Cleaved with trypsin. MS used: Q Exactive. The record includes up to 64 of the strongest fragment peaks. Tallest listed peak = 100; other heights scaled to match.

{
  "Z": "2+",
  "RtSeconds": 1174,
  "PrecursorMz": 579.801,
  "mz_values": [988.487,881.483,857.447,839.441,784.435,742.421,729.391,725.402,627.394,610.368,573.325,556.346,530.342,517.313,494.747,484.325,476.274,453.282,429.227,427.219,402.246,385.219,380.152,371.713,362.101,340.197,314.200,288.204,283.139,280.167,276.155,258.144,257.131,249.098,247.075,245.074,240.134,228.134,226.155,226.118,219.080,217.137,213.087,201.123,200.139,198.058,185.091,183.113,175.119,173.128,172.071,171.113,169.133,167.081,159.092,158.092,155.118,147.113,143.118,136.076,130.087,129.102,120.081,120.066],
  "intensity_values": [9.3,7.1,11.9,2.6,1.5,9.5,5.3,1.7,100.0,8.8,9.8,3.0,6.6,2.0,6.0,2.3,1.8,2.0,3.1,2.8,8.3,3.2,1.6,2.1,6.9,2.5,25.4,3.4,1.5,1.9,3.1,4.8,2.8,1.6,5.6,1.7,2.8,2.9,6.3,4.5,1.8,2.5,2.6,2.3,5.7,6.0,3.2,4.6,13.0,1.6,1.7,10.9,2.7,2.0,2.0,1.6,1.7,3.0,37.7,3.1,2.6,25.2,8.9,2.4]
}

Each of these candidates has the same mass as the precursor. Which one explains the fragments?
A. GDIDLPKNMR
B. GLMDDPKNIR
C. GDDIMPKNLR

Candidate B, GLMDDPKNIR. Matched b and y ion counts: 2 for A, 13 for B and 6 for C.

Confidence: 0.99
Peak annotations: 175.119: y1, 288.204: y2, 402.246: y3, 530.342: y4, 627.394: y5, 314.200: y5++, 742.421: y6, 371.713: y6++, 857.447: y7, 429.227: y7++, 988.487: y8, 494.747: y8++, 171.113: b2, 158.092: y1-NH3, 385.219: y3-NH3, 610.368: y5-NH3, 839.441: y7-H2O, 143.118: a2, 185.091: internal DP-CO, 200.139: internal NI-CO, 213.087: internal DP, 219.080: internal MD-CO, 226.155: internal PK, 228.134: internal NI, 247.075: internal MD, 340.197: internal PKN, 362.101: internal MDD, 453.282: internal PKNI